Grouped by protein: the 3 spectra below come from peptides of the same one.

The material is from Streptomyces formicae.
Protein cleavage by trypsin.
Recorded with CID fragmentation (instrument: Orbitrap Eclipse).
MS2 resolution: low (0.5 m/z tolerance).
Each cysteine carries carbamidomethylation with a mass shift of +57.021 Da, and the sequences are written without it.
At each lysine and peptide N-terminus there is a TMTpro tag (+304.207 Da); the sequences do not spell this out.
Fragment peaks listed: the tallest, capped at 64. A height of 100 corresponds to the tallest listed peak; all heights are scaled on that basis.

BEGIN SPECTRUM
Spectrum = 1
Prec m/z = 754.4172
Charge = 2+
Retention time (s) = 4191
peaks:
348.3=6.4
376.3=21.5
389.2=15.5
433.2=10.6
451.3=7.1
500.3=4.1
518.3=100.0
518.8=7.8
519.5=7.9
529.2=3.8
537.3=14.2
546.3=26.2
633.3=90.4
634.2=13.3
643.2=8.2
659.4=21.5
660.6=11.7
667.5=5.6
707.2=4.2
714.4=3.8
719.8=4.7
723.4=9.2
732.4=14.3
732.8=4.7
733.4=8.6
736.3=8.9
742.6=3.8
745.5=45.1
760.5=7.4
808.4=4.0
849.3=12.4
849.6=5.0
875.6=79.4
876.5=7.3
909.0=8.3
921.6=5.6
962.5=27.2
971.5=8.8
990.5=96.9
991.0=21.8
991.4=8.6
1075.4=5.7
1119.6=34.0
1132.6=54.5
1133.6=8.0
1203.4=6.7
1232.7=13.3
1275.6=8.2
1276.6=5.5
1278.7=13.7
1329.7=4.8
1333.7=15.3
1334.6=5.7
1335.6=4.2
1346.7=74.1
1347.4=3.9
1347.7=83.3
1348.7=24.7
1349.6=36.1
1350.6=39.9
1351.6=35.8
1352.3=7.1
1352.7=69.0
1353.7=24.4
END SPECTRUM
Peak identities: y3 at 389.2; y4 at 518.3; y5 at 633.3; y7 at 849.3; y8 at 962.5; y9 at 1075.4; y10 at 1132.6; b1 at 376.3; b2 at 433.2; b3 at 546.3; b4 at 659.4; b5 at 760.5; b6 at 875.6; b7 at 990.5; b8 at 1119.6; b9 at 1232.7; b10 at 1333.7; y4-H2O at 500.3; a1 at 348.3; prec-H2O^2 at 745.5; y5+i at 634.2; b4+i at 660.6; b6+i at 876.5; y10+i at 1133.6; b10+i at 1334.6
Match: AGLLTDDELTR
Probability correct: 99%

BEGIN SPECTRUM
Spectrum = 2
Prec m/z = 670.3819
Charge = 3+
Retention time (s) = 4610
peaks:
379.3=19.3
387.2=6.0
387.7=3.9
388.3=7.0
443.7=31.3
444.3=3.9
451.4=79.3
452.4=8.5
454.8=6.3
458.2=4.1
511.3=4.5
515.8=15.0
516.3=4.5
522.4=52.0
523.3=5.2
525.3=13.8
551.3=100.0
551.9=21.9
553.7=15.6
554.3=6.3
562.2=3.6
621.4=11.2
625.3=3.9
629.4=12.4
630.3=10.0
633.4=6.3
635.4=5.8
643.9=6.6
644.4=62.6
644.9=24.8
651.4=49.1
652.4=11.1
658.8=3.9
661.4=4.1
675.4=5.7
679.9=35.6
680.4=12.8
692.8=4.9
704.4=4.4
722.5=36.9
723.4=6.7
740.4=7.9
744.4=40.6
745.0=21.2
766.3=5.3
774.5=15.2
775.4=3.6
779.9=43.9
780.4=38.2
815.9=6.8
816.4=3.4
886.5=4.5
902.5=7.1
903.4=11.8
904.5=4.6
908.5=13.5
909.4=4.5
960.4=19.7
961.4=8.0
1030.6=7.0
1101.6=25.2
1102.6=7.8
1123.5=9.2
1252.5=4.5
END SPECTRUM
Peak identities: y1 at 451.4; y2 at 522.4; y3 at 651.4; y4 at 722.5; y5 at 908.5; y5^2 at 454.8; y7^2 at 554.3; b4 at 675.4; b5 at 774.5; b6 at 902.5; b7 at 1030.6; b7^2 at 515.8; b8 at 1101.6; b8^2 at 551.3; b9^2 at 644.4; b10^2 at 679.9; b11^2 at 744.4; b12^2 at 779.9; y3-H2O at 633.4; y4-H2O at 704.4; b9-H2O^2 at 635.4; y1+i at 452.4; y2+i at 523.3; y3+i at 652.4; y4+i at 723.4; b5+i at 775.4; y5+i at 909.4; b8+i at 1102.6
Match: ADLAVQQAWAEAK
Probability correct: 99%

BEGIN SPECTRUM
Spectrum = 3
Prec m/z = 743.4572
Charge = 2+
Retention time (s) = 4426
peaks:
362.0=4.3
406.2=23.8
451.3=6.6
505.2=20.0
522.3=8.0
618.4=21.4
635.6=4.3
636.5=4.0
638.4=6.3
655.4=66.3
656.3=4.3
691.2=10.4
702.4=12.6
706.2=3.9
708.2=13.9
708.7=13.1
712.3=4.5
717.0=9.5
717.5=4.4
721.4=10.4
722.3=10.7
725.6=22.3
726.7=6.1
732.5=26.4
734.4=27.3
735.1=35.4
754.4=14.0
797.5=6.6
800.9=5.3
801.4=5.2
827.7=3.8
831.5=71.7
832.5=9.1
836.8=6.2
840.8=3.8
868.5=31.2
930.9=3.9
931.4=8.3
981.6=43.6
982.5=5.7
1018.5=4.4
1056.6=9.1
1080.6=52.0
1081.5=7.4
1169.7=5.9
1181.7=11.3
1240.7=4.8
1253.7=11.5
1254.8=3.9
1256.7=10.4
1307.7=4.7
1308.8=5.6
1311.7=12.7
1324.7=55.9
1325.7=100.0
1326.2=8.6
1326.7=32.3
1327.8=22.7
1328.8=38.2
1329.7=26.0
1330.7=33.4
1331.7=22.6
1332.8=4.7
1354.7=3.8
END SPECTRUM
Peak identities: y7 at 655.4; y8 at 754.4; y9 at 868.5; y10 at 981.6; y11 at 1080.6; b1 at 406.2; b2 at 505.2; b3 at 618.4; b4 at 732.5; b5 at 831.5; b8 at 1056.6; b9 at 1169.7; b10 at 1240.7; b11 at 1311.7; y7-NH3 at 638.4; prec-H2O^2 at 734.4; y7+i at 656.3; b5+i at 832.5; y10+i at 982.5; y11+i at 1081.5
Match: TVLNVPGALAAR
Probability correct: 99%

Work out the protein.
Argininosuccinate lyase (argH, A0A291Q4E4).

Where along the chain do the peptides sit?
AGLLTDDELTR (55-65), TVLNVPGALAAR (432-443), ADLAVQQAWAEAK (463-475).

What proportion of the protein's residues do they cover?
Sequence coverage is 8% (36 of 476 residues).